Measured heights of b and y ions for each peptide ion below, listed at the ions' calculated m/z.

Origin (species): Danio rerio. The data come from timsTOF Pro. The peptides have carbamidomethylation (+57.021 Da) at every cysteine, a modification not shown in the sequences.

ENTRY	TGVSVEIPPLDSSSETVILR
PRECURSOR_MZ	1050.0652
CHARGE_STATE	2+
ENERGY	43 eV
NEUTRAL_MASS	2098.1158
[345.18,9] b_4+
[401.29,26] y_3+
[444.25,18] b_5+
[500.36,24] y_4+
[573.29,59] b_6+
[601.40,24] y_5+
[686.37,100] b_7+
[730.45,25] y_6+
[783.42,12] b_8+
[904.51,30] y_8+
[991.54,12] y_9+
[993.56,6] b_10+
[1106.57,22] y_10+
[1219.65,25] y_11+
[1316.71,6] y_12+
[1413.76,8] y_13+
$$$$

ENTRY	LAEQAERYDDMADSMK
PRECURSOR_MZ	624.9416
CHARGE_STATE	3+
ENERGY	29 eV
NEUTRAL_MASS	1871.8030
[365.19,100] y_3+
[442.23,42] b_4+
[480.21,9] y_4+
[538.75,37] b_9++
[551.25,43] y_5+
[682.29,10] y_6+
[716.30,38] y_12++
[780.33,50] y_13++
[798.34,31] b_14++
[844.85,95] y_14++
[880.37,70] y_15++
$$$$

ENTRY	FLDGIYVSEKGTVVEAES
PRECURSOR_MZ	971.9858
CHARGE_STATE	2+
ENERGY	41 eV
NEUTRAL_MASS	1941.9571
[235.09,80] y_2+
[261.16,51] b_2+
[306.13,64] y_3+
[376.19,65] b_3+
[433.21,65] b_4+
[435.17,100] y_4+
[534.24,63] y_5+
[546.29,74] b_5+
[633.31,24] y_6+
[709.36,29] b_6+
[734.36,24] y_7+
[791.38,12] y_8+
[808.42,48] b_7+
[895.46,37] b_8+
[919.47,65] y_9+
[1024.50,99] b_9+
[1048.52,21] y_10+
[1135.55,40] y_11+
[1152.59,21] b_10+
[1234.62,21] y_12+
[1310.66,24] b_12+
[1409.73,11] b_13+
[1508.80,11] b_14+
[1510.76,11] y_14+
$$$$

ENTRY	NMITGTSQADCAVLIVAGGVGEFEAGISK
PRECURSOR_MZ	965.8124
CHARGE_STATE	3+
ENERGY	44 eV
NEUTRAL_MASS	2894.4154
[246.09,30] b_2+
[347.23,66] y_3+
[404.25,75] y_4+
[460.22,25] b_4+
[475.29,42] y_5+
[517.24,15] b_5+
[604.33,32] y_6+
[618.29,39] b_6+
[705.32,33] b_7+
[751.40,54] y_7+
[773.93,14] y_16++
[833.38,35] b_8+
[880.44,13] y_8+
[904.42,25] b_9+
[937.46,100] y_9+
[1036.53,37] y_10+
[1093.55,43] y_11+
[1150.57,25] y_12+
[1221.61,13] y_13+
[1250.51,29] b_12+
[1320.68,11] y_14+
[1462.67,15] b_14+
$$$$

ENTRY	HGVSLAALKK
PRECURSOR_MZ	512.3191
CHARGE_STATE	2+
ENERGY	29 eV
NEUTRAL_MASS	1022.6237
[275.21,38] y_2+
[294.16,8] b_3+
[381.19,24] b_4+
[388.29,28] y_3+
[459.33,24] y_4+
[494.27,33] b_5+
[530.37,18] y_5+
[565.31,28] b_6+
[636.35,100] b_7+
[643.45,20] y_6+
[730.48,45] y_7+
[749.43,51] b_8+
[829.55,25] y_8+
[877.53,9] b_9+
[886.57,34] y_9+
$$$$

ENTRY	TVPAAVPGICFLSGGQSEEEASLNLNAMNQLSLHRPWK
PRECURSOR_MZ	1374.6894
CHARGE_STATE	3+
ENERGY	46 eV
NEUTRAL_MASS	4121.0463
[369.21,82] b_4+
[430.24,65] y_3+
[440.25,86] b_5+
[539.32,100] b_6+
[586.35,20] y_4+
[636.37,51] b_7+
[693.39,49] b_8+
[723.40,18] y_5+
[806.48,82] b_9+
[923.52,45] y_7+
[1111.58,75] y_19++
[1376.68,18] y_24++
[1405.19,69] y_25++
[1448.70,20] y_26++
$$$$

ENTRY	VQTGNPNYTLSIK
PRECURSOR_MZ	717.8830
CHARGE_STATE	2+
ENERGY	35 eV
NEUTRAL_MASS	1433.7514
[228.13,35] b_2+
[260.20,9] y_2+
[329.18,39] b_3+
[347.23,86] y_3+
[386.20,56] b_4+
[460.31,27] y_4+
[500.25,79] b_5+
[561.36,46] y_5+
[597.30,38] b_6+
[724.42,44] y_6+
[838.47,59] y_7+
[935.52,100] y_8+
[1049.56,9] y_9+
[1106.58,35] y_10+
[1175.57,9] b_11+
[1207.63,25] y_11+
$$$$

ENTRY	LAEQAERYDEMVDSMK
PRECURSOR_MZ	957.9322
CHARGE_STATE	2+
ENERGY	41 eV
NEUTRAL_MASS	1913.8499
[278.15,53] y_2+
[314.17,73] b_3+
[365.19,88] y_3+
[442.23,48] b_4+
[480.21,49] y_4+
[513.27,51] b_5+
[579.28,100] y_5+
[642.31,24] b_6+
[710.32,49] y_6+
[839.36,12] y_7+
[961.47,31] b_8+
[1076.50,34] b_9+
[1273.56,52] y_10+
[1550.68,18] b_13+
$$$$